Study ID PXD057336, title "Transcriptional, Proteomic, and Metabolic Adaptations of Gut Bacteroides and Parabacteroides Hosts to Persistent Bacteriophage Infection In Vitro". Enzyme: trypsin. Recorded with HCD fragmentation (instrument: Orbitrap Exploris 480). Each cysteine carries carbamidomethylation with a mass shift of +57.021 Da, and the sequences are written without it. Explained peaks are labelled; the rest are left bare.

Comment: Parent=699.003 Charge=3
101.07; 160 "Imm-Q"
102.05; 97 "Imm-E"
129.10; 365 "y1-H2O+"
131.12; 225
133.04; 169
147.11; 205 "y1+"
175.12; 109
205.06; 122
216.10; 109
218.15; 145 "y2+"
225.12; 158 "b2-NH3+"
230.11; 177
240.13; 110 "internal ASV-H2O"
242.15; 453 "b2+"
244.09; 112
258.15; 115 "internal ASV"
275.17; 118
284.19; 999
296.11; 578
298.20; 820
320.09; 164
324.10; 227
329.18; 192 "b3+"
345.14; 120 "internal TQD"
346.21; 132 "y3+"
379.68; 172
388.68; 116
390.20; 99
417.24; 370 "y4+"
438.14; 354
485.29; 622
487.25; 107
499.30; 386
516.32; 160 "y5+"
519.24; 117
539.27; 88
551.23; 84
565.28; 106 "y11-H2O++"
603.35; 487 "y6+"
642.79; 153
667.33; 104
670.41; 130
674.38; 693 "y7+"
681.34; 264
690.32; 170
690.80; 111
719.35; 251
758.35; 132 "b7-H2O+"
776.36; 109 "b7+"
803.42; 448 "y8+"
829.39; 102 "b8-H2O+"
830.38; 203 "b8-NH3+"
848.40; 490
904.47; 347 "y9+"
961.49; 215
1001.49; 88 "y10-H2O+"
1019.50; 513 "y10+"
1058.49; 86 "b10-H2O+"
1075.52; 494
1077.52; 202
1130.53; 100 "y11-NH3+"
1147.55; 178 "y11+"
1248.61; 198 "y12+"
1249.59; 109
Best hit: IQSMTNTATQDTEASVAQAK
Estimated confidence: 0.99
PTMs: none | Calculated monoisotopic mass: 2093.9899 Da | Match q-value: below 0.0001 | Source protein: 4-hydroxy-3-methylbut-2-en-1-yl diphosphate synthase (flavodoxin) (ispG, A0A6N2WAY4) | Position in protein: 29-48 | Neutral mass: 2093.987 Da | Stretches of unproven order: I1-Q2, M4-T7
Likely interfering peptide: CYNIETVEDQK (2+, m/z 699.81): 275.17 is y2+, 324.10 is b2+, 390.20 is y3+, 438.14 is b3+, 519.24 is y4+, 551.23 is b4+, 719.35 is y6+, 848.40 is y7+, 961.49 is y8+, 1075.52 is y9+